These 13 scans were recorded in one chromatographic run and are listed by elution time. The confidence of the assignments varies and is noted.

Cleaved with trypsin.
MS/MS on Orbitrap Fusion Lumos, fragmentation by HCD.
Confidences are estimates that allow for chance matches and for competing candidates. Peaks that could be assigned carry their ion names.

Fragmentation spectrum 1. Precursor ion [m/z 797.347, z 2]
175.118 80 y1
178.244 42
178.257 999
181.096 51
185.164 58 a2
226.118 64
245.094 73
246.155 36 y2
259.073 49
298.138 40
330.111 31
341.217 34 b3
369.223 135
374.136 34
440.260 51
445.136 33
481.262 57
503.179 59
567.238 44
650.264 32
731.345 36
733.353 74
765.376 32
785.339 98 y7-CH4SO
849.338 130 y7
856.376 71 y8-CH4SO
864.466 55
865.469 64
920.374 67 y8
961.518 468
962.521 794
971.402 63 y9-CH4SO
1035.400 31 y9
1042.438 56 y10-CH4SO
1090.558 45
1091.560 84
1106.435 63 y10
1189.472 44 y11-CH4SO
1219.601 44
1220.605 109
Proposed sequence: VLQM(+15.99)ADAPDDM(+15.99)EAR
Match probability: 90%
Runners-up: n/a
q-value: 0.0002

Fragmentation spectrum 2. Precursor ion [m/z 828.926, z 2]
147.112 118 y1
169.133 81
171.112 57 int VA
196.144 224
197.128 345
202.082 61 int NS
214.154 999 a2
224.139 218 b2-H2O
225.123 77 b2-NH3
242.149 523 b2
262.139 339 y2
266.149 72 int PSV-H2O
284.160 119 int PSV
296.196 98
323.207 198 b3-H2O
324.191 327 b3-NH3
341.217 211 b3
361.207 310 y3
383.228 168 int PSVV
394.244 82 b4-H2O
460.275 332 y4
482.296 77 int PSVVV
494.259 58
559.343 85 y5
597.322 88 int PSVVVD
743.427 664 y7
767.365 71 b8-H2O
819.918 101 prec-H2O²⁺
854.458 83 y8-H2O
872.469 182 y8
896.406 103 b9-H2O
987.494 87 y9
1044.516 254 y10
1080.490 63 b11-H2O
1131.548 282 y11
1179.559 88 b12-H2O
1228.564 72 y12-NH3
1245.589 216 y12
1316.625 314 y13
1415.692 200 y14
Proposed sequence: QIVANSGDEPSVVVDK
Match probability: 99%
Runners-up: n/a
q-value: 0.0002

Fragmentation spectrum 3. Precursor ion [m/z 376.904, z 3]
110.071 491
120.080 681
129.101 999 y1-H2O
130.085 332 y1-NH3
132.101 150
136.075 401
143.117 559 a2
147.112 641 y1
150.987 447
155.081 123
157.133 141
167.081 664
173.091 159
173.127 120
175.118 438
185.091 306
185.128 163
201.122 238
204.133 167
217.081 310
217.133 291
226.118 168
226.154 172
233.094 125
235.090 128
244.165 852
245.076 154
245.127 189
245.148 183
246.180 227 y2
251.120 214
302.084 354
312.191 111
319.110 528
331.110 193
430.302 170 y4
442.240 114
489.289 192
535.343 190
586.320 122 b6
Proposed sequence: GIDKATIAIVK
Match probability: 90%
Runners-up: n/a
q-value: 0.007

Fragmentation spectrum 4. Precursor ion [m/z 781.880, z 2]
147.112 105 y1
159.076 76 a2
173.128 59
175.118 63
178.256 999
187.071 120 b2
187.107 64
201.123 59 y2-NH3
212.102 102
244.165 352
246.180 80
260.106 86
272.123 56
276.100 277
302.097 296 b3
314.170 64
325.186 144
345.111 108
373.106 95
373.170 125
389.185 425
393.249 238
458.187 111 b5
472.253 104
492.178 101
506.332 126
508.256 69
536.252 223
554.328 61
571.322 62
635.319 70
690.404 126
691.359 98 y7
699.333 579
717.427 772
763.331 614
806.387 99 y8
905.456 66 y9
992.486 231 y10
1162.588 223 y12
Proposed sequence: DADVGISVDSGTDIAK
Match probability: 99%
Runners-up: n/a
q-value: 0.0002

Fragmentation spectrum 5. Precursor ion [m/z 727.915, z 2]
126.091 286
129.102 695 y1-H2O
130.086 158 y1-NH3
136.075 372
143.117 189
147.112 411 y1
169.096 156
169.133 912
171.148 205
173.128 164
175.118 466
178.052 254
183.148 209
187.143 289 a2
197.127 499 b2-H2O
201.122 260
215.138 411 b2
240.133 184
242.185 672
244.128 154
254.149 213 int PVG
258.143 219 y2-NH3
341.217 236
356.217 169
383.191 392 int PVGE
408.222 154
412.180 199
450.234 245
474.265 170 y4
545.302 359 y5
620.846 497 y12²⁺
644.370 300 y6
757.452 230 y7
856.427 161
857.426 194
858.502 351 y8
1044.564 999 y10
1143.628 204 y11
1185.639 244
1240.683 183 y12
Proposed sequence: LTPVGETIVAQAQK
Match probability: 99%
Runners-up: n/a
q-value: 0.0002

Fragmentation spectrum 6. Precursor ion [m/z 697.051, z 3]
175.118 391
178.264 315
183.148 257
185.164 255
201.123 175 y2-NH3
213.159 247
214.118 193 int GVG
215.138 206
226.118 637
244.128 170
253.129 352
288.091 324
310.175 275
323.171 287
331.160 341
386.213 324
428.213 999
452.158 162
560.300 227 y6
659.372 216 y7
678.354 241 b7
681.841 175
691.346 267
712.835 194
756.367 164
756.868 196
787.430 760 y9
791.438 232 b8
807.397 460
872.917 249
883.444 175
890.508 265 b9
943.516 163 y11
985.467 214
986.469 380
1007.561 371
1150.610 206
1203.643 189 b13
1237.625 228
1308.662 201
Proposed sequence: IGGDVHVLVAGQGVGAVAEAAAK
Match probability: 90%
Runners-up: n/a
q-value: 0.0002

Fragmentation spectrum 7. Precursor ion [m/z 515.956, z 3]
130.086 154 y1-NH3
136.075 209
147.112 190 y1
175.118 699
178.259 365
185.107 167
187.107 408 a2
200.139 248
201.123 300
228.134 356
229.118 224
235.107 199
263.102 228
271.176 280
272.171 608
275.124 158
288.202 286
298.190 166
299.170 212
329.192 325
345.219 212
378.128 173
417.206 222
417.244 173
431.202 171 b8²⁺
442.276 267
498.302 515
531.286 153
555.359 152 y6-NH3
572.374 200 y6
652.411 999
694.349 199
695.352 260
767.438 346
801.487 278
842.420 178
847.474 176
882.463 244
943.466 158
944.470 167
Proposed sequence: DVAHFGPHLAALGLK
Match probability: 60%
Runners-up: n/a

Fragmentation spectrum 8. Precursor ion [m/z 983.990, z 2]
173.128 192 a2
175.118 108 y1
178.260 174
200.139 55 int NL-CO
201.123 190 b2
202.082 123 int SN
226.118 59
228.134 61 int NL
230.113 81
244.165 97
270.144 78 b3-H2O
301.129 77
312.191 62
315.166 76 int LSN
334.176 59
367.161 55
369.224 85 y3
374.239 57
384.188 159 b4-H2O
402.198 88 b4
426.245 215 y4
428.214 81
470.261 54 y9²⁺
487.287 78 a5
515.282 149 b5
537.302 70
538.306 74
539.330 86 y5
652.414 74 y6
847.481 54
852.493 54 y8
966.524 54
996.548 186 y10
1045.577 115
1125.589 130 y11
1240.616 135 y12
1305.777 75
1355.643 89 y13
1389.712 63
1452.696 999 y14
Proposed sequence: SLSNLPDDEGSAELLGPPR
Match probability: 99%
Runners-up: n/a
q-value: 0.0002

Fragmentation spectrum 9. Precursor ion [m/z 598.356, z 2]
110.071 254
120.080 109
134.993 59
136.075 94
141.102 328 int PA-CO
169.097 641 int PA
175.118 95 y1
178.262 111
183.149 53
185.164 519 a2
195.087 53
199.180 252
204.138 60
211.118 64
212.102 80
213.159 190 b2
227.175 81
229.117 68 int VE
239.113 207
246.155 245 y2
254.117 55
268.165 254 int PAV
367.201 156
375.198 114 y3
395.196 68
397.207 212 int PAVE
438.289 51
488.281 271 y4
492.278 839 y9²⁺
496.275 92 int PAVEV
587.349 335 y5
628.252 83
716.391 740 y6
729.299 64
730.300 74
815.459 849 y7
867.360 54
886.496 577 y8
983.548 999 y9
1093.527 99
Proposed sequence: VLPAVEVLEAR
Match probability: 99%
Runners-up: n/a
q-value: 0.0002

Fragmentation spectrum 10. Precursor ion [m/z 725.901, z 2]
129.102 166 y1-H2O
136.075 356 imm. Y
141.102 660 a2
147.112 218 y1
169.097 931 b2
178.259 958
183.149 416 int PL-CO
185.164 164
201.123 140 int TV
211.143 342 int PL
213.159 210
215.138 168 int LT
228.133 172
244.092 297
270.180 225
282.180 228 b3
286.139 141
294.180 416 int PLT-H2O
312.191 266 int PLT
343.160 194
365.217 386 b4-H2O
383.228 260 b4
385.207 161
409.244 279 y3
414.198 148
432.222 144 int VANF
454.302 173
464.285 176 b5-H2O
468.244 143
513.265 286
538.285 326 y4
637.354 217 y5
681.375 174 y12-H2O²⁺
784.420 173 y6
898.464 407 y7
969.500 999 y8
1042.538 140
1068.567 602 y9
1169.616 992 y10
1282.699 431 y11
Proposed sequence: APLTVANFVEYVK
Match probability: 99%
Runners-up: n/a
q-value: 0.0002

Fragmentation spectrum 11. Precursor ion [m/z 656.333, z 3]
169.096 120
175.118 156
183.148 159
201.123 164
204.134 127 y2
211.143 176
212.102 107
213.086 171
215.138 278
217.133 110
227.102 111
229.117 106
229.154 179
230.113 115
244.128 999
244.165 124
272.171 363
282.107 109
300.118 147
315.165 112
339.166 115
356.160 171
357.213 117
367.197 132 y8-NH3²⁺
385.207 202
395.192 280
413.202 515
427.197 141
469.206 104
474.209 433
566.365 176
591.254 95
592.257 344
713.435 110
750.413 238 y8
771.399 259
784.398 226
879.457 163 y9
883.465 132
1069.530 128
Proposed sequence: NAELM(+15.99)SLAEIEGGIATFGK
Match probability: 60%
Runners-up: n/a

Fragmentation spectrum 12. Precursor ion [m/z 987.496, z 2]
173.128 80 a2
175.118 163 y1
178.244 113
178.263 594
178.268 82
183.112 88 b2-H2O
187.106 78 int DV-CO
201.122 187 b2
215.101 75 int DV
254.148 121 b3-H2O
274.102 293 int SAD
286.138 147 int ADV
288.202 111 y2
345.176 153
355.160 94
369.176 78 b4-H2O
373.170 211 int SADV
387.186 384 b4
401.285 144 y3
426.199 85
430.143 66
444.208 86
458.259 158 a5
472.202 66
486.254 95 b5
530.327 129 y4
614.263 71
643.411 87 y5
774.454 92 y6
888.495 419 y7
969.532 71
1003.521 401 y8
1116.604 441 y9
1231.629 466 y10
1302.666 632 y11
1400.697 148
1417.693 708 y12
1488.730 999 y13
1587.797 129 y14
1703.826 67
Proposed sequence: LSADVADADLDNMLEILR
Match probability: 99%
Runners-up: n/a
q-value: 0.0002

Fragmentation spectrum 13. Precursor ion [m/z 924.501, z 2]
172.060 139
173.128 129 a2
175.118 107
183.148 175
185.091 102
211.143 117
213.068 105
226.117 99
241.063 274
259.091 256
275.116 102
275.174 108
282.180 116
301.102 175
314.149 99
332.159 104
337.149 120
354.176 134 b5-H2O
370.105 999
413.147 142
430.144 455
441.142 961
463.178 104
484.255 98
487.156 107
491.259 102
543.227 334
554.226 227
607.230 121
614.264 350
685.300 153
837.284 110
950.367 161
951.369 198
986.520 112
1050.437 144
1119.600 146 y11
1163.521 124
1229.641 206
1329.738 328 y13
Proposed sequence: SLGGGFPIAAMLTTEALAK
Match probability: 60%
Runners-up: n/a